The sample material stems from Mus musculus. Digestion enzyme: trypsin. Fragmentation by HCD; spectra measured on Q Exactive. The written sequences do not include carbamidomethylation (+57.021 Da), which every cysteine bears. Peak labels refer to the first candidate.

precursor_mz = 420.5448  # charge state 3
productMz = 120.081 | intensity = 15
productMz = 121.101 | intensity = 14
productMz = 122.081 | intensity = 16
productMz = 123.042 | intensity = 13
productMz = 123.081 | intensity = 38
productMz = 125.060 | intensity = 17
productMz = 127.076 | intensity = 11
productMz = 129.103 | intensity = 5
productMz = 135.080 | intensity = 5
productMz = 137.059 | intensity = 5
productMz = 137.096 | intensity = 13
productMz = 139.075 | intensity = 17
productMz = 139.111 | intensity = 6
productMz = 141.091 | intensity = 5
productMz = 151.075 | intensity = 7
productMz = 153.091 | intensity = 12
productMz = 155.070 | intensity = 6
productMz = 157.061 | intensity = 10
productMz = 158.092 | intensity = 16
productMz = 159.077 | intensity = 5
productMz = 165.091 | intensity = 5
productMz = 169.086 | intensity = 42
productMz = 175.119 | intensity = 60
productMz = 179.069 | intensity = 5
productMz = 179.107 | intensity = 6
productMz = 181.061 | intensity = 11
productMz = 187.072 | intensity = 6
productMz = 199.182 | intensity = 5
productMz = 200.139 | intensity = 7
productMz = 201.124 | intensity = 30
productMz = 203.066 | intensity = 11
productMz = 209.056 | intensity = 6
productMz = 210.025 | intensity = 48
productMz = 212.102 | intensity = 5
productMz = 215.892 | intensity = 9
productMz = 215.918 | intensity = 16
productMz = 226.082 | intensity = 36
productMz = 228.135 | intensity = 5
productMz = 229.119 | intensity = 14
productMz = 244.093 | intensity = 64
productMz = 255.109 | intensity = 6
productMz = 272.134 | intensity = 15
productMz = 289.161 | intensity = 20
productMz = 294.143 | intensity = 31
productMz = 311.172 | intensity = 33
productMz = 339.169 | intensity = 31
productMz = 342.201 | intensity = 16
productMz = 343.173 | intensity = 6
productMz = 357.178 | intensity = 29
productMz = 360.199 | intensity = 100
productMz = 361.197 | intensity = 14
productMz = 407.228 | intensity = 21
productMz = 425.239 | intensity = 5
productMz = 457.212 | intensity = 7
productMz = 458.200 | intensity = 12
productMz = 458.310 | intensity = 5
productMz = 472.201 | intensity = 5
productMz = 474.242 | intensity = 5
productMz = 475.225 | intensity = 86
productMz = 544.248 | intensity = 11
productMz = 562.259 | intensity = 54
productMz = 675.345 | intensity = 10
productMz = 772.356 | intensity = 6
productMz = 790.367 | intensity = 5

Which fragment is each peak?
175.119: y1 +R
289.161: y2 +N
360.199: y3 +A
475.225: y4 +N[Deamidated]
562.259: y5 +S
675.345: y6 +L
790.367: y7 +D
244.093: b2 +EN
357.178: b3 +I
158.092: y1-NH3
272.134: y2-NH3
343.173: y3-NH3
458.200: y4-NH3
544.248: y5-H2O
772.356: y7-H2O
226.082: b2-H2O
339.169: b3-H2O
159.077: int. N[Deamidated]A-CO
187.072: int. N[Deamidated]A
200.139: int. NI-CO
201.124: int. LS
203.066: int. SN[Deamidated]
228.135: int. NI
229.119: int. ID
342.201: int. IID

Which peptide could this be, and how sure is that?
ENIIDLSN[Deamidated]ANR [almost certain, 99%]

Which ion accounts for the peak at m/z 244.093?
m/z 244.093 is assigned as b2, that is, the first 2 residues (EN), charge 1+.

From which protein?
Major urinary protein 11 (Mup11, P04938), residues 165 to 175; number of other genes with the same peptide: 13.

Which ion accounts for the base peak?
Ion y3 is the peak at m/z 360.199: the last 3 residues (ANR), charge 1+.